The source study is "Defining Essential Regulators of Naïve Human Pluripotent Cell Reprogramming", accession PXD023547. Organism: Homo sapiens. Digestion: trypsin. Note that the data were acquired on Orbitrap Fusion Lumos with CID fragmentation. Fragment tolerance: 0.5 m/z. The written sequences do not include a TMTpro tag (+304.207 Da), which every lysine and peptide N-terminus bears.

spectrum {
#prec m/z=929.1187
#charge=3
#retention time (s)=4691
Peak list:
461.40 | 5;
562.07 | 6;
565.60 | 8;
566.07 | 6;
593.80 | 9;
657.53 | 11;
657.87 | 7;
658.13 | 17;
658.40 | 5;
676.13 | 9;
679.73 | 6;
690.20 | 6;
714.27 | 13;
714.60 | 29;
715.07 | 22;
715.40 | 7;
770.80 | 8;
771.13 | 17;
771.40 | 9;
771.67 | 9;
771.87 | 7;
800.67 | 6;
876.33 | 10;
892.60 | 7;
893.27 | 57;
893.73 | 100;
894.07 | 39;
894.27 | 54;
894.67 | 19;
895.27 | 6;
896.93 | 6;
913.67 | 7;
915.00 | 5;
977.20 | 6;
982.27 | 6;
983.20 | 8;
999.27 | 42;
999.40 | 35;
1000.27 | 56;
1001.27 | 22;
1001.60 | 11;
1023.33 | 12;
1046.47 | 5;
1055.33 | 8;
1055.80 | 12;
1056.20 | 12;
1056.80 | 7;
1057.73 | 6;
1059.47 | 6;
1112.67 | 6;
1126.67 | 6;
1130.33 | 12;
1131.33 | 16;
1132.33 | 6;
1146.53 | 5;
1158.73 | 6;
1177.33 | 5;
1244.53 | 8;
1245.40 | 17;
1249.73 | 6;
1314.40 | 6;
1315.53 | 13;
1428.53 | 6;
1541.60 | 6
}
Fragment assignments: 562.07 is b2+, 565.60 is y9++, 593.80 is b7++, 658.13 is y5-NH3+, 679.73 is y11++, 690.20 is b3+, 771.67 is b10++, 876.33 is b5+, 893.73 is b12++, 999.27 is y8+, 1023.33 is b6+, 1055.80 is b15++, 1130.33 is y9+, 1244.53 is y10+, 1315.53 is b8+, 1428.53 is b9+, 1541.60 is b10+
Interpretation: EQQN[+0.9840]AFYEILNMPNLNEEQR - tentative; EQQ[+0.9840]NAFYEILNMPNLNEEQR - doubtful; EQ[+0.9840]QNAFYEILNMPNLNEEQR - doubtful
The site of the modification is ambiguous.
Neutral mass: 2784.334 Da